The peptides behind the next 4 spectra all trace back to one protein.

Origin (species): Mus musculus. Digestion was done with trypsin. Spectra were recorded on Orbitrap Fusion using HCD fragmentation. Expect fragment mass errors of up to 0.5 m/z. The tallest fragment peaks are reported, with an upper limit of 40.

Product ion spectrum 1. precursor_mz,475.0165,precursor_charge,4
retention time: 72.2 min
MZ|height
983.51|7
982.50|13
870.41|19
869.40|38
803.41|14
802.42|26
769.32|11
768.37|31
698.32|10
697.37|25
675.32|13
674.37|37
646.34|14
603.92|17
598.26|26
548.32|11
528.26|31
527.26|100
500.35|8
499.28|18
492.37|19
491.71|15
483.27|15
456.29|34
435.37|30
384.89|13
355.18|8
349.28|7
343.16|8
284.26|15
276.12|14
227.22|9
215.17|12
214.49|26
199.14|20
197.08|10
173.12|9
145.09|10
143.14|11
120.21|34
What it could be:
1. RWIAFQILTAVDQAHK (confidence 99%)
Peak assignments:
284.26,y2+
355.18,y3+
483.27,y4+
598.26,y5+
697.37,y6+
349.28,y6++
768.37,y7+
384.89,y7++
869.40,y8+
435.37,y8++
982.50,y9+
491.71,y9++
548.32,y10++
343.16,b2+
456.29,b3+
527.26,b4+
674.37,b5+
802.42,b6+
499.28,a4+
646.34,a5+
120.21,imm(F)
528.26,b4+ 13C
675.32,b5+ 13C
698.32,y6+ 13C
769.32,y7+ 13C
803.41,b6+ 13C
870.41,y8+ 13C
983.51,y9+ 13C

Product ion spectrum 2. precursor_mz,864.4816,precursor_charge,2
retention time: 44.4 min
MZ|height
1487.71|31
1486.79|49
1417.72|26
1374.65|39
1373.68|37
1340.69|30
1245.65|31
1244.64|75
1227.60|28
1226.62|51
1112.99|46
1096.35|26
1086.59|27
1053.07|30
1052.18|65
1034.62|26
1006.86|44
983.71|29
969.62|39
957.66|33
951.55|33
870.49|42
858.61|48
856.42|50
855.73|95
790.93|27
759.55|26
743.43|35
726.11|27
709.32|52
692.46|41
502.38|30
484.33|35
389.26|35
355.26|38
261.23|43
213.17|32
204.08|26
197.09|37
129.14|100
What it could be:
1. KIIEGTEVVQEIQNK (confidence 99%)
Peak assignments:
261.23,y2+
389.26,y3+
502.38,y4+
759.55,y6+
858.61,y7+
957.66,y8+
1086.59,y9+
1244.64,y11+
1373.68,y12+
1486.79,y13+
355.26,b3+
484.33,b4+
870.49,b8+
969.62,b9+
1226.62,b11+
129.14,y1-H2O+
951.55,b9-H2O+
855.73,p-H2O++
1245.65,y11+ 13C
1374.65,y12+ 13C
1487.71,y13+ 13C

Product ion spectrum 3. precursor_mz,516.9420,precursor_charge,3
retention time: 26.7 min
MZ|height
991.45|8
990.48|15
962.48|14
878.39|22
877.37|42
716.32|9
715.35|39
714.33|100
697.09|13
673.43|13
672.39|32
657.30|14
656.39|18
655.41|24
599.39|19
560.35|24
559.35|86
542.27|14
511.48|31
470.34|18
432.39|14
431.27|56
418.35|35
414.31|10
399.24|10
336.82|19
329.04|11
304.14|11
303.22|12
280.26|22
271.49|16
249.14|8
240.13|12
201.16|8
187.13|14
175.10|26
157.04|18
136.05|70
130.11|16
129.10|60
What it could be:
1. RLEAEDYLKQQR (confidence 99%)
Peak assignments:
175.10,y1+
303.22,y2+
431.27,y3+
559.35,y4+
280.26,y4++
672.39,y5+
336.82,y5++
418.35,y6++
697.09,y11++
399.24,b3+
470.34,b4+
599.39,b5+
714.33,b6+
877.37,b7+
990.48,b8+
157.04,y1-H2O+
542.27,y4-NH3+
655.41,y5-NH3+
129.10,a1+
136.05,imm(Y)
432.39,y3+ 13C
560.35,y4+ 13C
673.43,y5+ 13C
715.35,b6+ 13C
878.39,b7+ 13C
991.45,b8+ 13C

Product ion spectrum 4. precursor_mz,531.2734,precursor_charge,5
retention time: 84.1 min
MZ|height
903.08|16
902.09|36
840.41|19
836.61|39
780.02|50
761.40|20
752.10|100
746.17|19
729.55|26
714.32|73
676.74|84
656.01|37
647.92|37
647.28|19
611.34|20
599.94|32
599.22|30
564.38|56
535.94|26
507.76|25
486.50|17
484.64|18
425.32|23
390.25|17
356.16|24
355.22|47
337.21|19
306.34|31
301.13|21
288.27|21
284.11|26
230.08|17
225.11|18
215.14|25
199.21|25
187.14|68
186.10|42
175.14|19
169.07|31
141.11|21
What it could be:
1. ANDVLLSHMITFLNDKNDWHLR (confidence 99%)
Peak assignments:
175.14,y1+
288.27,y2+
425.32,y3+
611.34,y4+
306.34,y4++
840.41,y6+
656.01,y10++
729.55,y11++
780.02,y12++
836.61,y13++
902.09,y14++
676.74,y16+++
714.32,y17+++
752.10,y18+++
186.10,b2+
301.13,b3+
169.07,b2-NH3+
284.11,b3-NH3+
599.22,y9++ or b16-H2O+++

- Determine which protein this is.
  Phosphoinositide 3-kinase regulatory subunit 4 (Pik3r4, Q8VD65).

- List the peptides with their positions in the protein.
  RWIAFQILTAVDQAHK (126-141), RLEAEDYLKQQR (301-312), ANDVLLSHMITFLNDKNDWHLR (573-594), KIIEGTEVVQEIQNK (1293-1307).

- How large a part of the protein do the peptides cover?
  The peptides cover 65 of the 1358 residues, i.e. 5%.